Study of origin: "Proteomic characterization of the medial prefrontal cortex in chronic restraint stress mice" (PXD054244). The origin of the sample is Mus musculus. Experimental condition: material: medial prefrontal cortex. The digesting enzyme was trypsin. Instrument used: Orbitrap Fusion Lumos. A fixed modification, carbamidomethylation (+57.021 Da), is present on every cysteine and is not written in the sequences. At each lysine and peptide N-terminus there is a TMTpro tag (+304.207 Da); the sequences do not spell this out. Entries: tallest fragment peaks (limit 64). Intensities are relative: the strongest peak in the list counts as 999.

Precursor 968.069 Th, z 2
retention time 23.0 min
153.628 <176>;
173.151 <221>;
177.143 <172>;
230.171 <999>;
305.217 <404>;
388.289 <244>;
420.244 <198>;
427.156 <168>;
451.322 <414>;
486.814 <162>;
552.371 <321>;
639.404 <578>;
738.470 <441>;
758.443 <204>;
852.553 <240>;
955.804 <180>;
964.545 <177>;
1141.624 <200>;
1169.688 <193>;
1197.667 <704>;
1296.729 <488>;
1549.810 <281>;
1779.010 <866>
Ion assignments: 451.32: y1 +K, 552.37: y2 +T, 639.40: y3 +S, 738.47: y4 +V, 758.44: y8++, 420.24: b1 +D, 852.55: b2 +K, 1197.67: b5 +DTE, 1296.73: b6 +V, 305.22: cleaved tag
Shortlist: {"DKDTEVSTK": "high"}
Modified residues: only the fixed ones | Formula: C65[13C]21H146N14[15N]6O28 | Monoisotopic mass: 1934.1142 Da | Explained intensity: 50% | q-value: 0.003 | Protein match: Reticulon-1 (Rtn1, Q8K0T0) | Location: 224-232 | Observed mass: 1934.123 Da